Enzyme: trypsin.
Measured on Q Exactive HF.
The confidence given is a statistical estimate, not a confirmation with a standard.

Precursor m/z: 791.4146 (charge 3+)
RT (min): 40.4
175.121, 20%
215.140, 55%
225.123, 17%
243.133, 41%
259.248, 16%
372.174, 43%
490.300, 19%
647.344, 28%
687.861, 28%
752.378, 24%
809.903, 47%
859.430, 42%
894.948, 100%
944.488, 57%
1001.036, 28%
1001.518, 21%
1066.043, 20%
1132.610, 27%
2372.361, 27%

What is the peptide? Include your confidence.
ELEIVAVDEGGKTGEVVGTGEKR (high, 99%)

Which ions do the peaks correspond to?
y1 at 175.121; a2 at 215.140; b2-H2O at 225.123; b2 at 243.133; b3 at 372.174; y6 at 647.344; y14++ at 687.861; y15++ at 752.378; y16++ at 809.903; y17++ at 859.430; y18++ at 894.948; y19++ at 944.488; y20++ at 1001.036; y11 at 1132.610

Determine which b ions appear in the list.
b2 and b3.

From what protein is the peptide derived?
leucine--tRNA ligase (ASPBRDRAFT_120956, A0A1L9UNT7), residues 1083 to 1105.